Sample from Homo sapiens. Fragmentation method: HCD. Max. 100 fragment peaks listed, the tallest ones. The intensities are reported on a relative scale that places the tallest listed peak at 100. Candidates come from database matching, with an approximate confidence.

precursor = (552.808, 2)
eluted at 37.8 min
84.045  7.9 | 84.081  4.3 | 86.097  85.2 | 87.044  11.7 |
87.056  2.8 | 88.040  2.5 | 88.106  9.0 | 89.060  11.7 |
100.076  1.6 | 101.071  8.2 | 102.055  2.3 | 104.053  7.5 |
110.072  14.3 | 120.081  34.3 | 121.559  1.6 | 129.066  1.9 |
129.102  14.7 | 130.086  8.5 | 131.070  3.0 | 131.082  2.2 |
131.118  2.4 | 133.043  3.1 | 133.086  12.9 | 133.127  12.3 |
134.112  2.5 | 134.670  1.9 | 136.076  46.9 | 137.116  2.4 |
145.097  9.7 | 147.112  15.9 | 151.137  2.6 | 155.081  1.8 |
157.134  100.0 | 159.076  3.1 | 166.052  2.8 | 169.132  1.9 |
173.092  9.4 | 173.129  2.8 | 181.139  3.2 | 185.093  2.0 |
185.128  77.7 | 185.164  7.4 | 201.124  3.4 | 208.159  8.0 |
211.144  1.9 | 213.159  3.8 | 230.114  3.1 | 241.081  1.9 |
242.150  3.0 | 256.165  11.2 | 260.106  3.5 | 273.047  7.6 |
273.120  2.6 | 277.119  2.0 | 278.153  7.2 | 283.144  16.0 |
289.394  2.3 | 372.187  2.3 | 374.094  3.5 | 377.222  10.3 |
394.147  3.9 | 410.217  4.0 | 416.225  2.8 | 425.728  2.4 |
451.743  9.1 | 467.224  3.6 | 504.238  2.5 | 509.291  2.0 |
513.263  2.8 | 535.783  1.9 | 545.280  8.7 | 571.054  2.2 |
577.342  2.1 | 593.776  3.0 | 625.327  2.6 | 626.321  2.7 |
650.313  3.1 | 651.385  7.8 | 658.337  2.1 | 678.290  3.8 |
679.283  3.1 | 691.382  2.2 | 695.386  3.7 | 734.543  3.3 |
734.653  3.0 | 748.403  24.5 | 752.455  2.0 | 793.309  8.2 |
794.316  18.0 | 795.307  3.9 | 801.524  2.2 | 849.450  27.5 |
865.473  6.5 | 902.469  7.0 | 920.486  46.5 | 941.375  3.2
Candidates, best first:
1. ALATGNTVVMK 0.99
Molecular formula: C47H85N13O15S
Explained intensity: 57%
Taxon: Homo sapiens
Annotation:
Imm-K-NH3 84.081
Imm-L/I 86.097
Imm-N 87.056
Imm-M 104.053
y1-H2O 129.102
y1-NH3 130.086
int TG-CO 131.082
int AT-CO 145.097
y1 147.112
int AT-H2O 155.081
a2 157.134
int TG 159.076
int AT 173.092
int TV-CO 173.129
b2 185.128
int TV 201.124
int ATG 230.114
b3 256.165
int TGN 273.120
y2 278.153
int GNTV 372.187
y3 377.222
y8-H2O++ 416.225
y9-H2O++ 451.743
y5 577.342
y6 691.382
y7 748.403
y8 849.450
y9-H2O 902.469
y9 920.486